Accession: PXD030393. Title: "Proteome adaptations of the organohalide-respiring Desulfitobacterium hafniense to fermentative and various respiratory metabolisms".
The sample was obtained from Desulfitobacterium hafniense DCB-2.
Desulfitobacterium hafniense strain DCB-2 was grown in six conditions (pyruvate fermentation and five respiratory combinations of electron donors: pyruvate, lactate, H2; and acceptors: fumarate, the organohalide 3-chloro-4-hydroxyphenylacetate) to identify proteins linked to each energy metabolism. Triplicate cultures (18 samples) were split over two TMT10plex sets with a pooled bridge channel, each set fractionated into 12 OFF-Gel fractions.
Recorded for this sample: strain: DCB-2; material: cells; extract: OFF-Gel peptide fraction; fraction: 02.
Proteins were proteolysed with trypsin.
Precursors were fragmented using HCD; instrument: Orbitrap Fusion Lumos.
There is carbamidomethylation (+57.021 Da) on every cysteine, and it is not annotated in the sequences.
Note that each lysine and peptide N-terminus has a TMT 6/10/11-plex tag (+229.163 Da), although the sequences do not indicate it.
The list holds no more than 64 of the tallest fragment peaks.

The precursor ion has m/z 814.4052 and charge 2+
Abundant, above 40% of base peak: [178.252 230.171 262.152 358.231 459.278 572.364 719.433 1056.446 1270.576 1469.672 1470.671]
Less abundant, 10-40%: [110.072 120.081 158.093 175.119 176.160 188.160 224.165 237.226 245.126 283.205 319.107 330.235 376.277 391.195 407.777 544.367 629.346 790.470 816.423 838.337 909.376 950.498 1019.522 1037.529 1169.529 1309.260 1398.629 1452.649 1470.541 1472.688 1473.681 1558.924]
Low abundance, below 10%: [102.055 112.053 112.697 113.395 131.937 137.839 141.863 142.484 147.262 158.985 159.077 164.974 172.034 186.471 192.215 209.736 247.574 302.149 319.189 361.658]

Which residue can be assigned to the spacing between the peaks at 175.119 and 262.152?
The gap is 87.033, which matches serine (S), residue mass 87.032.

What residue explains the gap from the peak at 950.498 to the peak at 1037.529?
The peaks are 87.031 apart, matching serine (S) with residue mass 87.032.

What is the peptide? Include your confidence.
QTIFACSAEESR
ID confidence: 0.99
Lower-ranked matches: none in contention

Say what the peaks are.
102.055 (Imm-E) | 120.081 (Imm-F) | 158.093 (y1-NH3) | 159.077 (internal SA) | 175.119 (y1) | 230.171 (tag ion) | 245.126 (y2-NH3) | 262.152 (y2) | 319.107 (internal ACS) | 330.235 (a1) | 358.231 (b1) | 391.195 (y3) | 459.278 (b2) | 544.367 (a3) | 572.364 (b3) | 719.433 (b4) | 790.470 (b5) | 838.337 (y7) | 909.376 (y8) | 950.498 (b6) | 1019.522 (b7-H2O) | 1037.529 (b7) | 1056.446 (y9) | 1169.529 (y10) | 1270.576 (y11)

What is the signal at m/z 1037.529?
The peak at m/z 1037.529 is the ion b7, which here means the first 7 residues (QTIFACS), charge 1+.

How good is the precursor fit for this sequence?
The computed m/z is 814.4010; the error is therefore +5.1 ppm.

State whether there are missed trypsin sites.
Count: 0.